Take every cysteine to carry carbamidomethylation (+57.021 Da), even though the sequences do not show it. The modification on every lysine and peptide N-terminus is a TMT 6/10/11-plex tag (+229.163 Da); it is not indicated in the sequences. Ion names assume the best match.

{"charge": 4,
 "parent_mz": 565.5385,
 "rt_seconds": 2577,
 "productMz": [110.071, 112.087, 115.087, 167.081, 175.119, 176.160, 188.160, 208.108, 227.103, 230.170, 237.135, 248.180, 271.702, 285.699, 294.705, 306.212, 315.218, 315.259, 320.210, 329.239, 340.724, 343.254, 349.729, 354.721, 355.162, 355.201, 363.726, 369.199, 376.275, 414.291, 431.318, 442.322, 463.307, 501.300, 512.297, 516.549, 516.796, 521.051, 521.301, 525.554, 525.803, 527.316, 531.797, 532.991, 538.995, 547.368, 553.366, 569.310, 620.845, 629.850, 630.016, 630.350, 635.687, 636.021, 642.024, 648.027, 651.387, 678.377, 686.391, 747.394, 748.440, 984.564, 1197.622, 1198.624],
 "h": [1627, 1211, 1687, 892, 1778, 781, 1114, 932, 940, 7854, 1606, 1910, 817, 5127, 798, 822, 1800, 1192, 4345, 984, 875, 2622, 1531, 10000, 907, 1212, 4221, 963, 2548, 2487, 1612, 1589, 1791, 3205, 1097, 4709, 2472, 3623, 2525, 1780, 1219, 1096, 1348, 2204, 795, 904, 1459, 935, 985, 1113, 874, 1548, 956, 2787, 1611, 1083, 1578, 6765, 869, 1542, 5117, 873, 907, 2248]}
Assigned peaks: 112.087 = imm(R-NH3), 230.170 = cleaved tag, 285.699 = b3²⁺, 315.259 = a1, 320.210 = b4-H3PO4²⁺, 343.254 = b1, 355.162 = int(PEQ), 369.199 = b4²⁺, 376.275 = y1, 414.291 = b2, 463.307 = y2, 501.300 = y7²⁺, 553.366 = b3-NH3, 620.845 = y9-H2O²⁺, 629.850 = y9²⁺, 630.350 = y9²⁺+i, 651.387 = y4, 678.377 = y10²⁺, 748.440 = y5, 984.564 = y7-NH3
Assignment: LARS[Phospho]S[Phospho]PEQPRPSTSK
ID confidence: 0.99
Not ruled out: none close
Calculated monoisotopic mass: 2258.1227 Da
Precursor mass error: +1.0 ppm
Protein: Protein PML (PML, P29590)
Position in protein: 501-515
Taxon: Homo sapiens
Measured neutral mass: 2258.125 Da
Stretches of unproven order: E7-Q8, P9-R10, S12-T13

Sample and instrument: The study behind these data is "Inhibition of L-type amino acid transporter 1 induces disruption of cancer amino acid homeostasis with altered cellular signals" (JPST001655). The material is from Homo sapiens. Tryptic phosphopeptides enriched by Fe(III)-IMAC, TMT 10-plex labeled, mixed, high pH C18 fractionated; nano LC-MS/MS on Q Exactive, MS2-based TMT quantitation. The sample: material: biliary tract cancer cells; strain: KKU-100; time: 30 min; extract: Fe(III)-IMAC phosphopeptide enrichment. Proteins were digested with trypsin. The mass spectrometer was Q Exactive.